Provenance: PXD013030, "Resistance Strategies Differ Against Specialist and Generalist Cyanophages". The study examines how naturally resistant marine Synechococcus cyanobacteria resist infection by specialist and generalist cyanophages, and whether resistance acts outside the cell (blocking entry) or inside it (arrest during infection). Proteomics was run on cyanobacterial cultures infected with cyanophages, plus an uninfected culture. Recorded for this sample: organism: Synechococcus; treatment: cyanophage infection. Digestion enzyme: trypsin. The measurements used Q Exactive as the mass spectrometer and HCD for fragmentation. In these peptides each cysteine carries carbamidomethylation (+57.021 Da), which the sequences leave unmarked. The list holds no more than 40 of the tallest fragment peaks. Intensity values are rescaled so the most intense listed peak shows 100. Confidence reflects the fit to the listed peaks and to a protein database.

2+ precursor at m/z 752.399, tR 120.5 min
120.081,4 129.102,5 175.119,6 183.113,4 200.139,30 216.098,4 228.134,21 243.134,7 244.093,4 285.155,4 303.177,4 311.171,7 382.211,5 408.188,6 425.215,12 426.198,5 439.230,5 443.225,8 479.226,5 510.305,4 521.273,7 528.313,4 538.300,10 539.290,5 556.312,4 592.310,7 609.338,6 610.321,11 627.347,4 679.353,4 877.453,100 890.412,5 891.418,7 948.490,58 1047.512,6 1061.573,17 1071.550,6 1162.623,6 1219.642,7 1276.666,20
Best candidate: NLGGTIAPTGGYVAGR (prob. 99%)
Modifications: none | Elemental formula: C65H106N20O21 | Theoretical neutral mass: 1502.7841 Da | Share of listed intensity explained: 79% | Backbone bonds with an ion: 9 of 15 | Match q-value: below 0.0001 | Observed mass: 1502.783 Da | Order not shown by the fragments: N1-L2, P8-T9, G10-V13, A14-G15
Interpreted peaks:
120.081,4 [none] 129.102,5 [none] 175.119,6 [y1] 183.113,4 [none] 200.139,30 [a2] 216.098,4 [internal-GGT] 228.134,21 [b2] 243.134,7 [none] 244.093,4 [none] 285.155,4 [b3] 303.177,4 [y3] 311.171,7 [none] 382.211,5 [none] 408.188,6 [none] 425.215,12 [b5-H2O] 426.198,5 [b5-NH3] 439.230,5 [y9 2+] 443.225,8 [b5] 479.226,5 [none] 510.305,4 [none] 521.273,7 [none] 528.313,4 [a6] 538.300,10 [b6-H2O] 539.290,5 [none] 556.312,4 [b6] 592.310,7 [none] 609.338,6 [b7-H2O] 610.321,11 [y13 2+] 627.347,4 [b7] 679.353,4 [y7] 877.453,100 [y9] 890.412,5 [none] 891.418,7 [none] 948.490,58 [y10] 1047.512,6 [none] 1061.573,17 [y11] 1071.550,6 [none] 1162.623,6 [y12] 1219.642,7 [y13] 1276.666,20 [y14]